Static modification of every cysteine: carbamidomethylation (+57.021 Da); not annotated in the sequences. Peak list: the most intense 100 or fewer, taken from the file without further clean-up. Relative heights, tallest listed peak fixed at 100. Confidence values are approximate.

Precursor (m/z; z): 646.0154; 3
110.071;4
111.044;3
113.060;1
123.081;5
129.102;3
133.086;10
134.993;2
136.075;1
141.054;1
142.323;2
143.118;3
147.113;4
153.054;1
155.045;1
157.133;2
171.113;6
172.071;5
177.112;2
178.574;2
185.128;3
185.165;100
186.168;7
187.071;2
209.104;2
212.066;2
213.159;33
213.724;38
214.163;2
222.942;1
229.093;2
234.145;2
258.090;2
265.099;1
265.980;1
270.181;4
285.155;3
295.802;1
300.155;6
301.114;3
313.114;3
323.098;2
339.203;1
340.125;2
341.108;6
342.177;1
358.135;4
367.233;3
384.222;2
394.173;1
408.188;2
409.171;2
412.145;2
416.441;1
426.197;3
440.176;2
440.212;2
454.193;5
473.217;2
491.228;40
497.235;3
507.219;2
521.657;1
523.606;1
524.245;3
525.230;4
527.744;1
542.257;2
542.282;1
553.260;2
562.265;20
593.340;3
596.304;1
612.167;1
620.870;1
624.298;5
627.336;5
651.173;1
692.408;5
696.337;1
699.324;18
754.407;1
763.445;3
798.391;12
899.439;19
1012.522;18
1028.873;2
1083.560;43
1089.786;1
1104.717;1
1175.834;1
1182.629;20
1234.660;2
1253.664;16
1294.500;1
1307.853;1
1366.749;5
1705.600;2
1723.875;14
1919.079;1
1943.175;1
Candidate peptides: {"VLGNGELAVALTVHAPCSK": 0.99}
Precursor error: -0.2 ppm; Share of listed intensity explained: 72%; Bond coverage: 16 of 18; Observed mass: 1935.024 Da
Assigned peaks:
185.165 → a(2)
1083.560 → y(10)
491.228 → y(4)
213.159 → b(2)
562.265 → y(5)
1182.629 → y(11)
899.439 → y(8)
1012.522 → y(9)
699.324 → y(6)
1253.664 → y(12)
1723.875 → y(17)
798.391 → y(7)
186.168 → a(2) 13C
300.155 → GEL internal
171.113 → LG internal
627.336 → y(12)^2
1366.749 → y(13)
172.071 → GN internal
358.135 → GNGE internal
270.181 → b(3)
147.113 → y(1)
110.071 → imm. H
185.128 → LA internal
285.155 → LGN internal
129.102 → y(1)-H2O
301.114 → NGE internal
143.118 → LG-CO internal
234.145 → y(2)
553.260 → b(6)-NH3
258.090 → PC internal
187.071 → GE internal
229.093 → GNG internal
473.217 → y(4)-H2O
214.163 → b(2) 13C
209.104 → HA internal
384.222 → b(4)
157.133 → LA-CO internal
394.173 → y(3)
754.407 → b(8)
342.177 → LGNG internal
542.282 → y(10)^2

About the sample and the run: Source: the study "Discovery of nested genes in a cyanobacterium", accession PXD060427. In terms of species, the sample is from Synechocystis sp. PCC 6803. Experimental condition: strain: PCC 6803 wild type; material: cells; genotype: wild type carrying rhamnose-inducible FLAG-tagged protein plasmid; medium: CD medium, high-density cultivation; time: 24 h after rhamnose induction; extract: anti-FLAG co-immunoprecipitation eluate. Enzyme used for proteolysis: trypsin. Tandem mass spectra were obtained on Q Exactive HF. These are deconvoluted peaks, so an ion of higher charge, the precursor included, can appear at its 1+ m/z.